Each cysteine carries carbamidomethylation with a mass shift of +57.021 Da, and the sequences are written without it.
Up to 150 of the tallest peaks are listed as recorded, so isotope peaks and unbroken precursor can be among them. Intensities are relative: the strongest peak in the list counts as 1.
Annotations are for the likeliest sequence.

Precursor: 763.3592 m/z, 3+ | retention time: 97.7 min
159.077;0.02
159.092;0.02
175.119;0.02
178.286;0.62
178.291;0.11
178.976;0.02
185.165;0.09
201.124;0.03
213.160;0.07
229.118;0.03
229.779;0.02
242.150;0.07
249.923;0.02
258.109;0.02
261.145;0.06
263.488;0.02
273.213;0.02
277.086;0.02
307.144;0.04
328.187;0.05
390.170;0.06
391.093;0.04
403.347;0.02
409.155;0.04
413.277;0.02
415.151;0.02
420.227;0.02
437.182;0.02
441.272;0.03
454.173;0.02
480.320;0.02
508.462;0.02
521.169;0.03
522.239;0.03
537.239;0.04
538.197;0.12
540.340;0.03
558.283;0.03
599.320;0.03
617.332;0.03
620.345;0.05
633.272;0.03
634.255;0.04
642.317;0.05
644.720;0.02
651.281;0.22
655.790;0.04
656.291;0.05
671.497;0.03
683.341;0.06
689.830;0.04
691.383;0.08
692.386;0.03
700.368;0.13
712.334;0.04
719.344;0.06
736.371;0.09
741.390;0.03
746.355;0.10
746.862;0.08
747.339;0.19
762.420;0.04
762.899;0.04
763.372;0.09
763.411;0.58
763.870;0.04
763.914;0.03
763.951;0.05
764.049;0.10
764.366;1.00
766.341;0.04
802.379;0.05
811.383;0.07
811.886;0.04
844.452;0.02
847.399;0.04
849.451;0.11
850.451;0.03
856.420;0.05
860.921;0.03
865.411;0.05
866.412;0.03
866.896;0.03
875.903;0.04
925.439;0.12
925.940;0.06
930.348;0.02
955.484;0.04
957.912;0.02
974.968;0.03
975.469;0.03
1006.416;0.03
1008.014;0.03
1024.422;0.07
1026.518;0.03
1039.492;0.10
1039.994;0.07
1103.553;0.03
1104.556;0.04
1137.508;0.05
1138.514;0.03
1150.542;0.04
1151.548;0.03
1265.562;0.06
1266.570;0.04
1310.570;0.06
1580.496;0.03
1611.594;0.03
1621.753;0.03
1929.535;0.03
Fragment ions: y2 +CK = 307.144 | y3 +L = 420.227 | y5 +SL = 620.345 | y6 +A = 691.383 | y8 +SA = 849.451 | y11 +DDA = 1150.542 | y12 +C = 1310.570 | y12(2+) = 655.790 | y13(2+) +I = 712.334 | b6 = 766.341 | b7 +V = 865.411 | b7-H2O = 847.399 | immonium W = 159.092 | y12(2+) isotope = 656.291 | y6 isotope = 692.386 | y8 isotope = 850.451 | b7 isotope = 866.412 | y11 isotope = 1151.548
What it could be: {"EWSSLYVICDDASAASLLCK": "90%"}
Modified residues: only the fixed ones
Elemental formula: C99H154N24O34S2
Error: +2.5 ppm
Share of listed intensity explained: 11%
Backbone bonds with an ion: 9 of 19
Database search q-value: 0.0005
Source protein: Erythronate-4-phosphate dehydrogenase (pdxB, Q8XCR0)
Measured neutral mass: 2287.056 Da
Order not fixed by the main ion series: E1-Y6, D10-A12, S13-A14, S16-L17, C19-K20

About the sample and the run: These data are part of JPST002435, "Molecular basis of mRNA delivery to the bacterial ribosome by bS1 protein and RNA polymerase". Organism: Escherichia coli. The sample: fraction: peptide SEC fraction 10. Peptides were generated by digestion with trypsin. Setup: Orbitrap Fusion Lumos, HCD.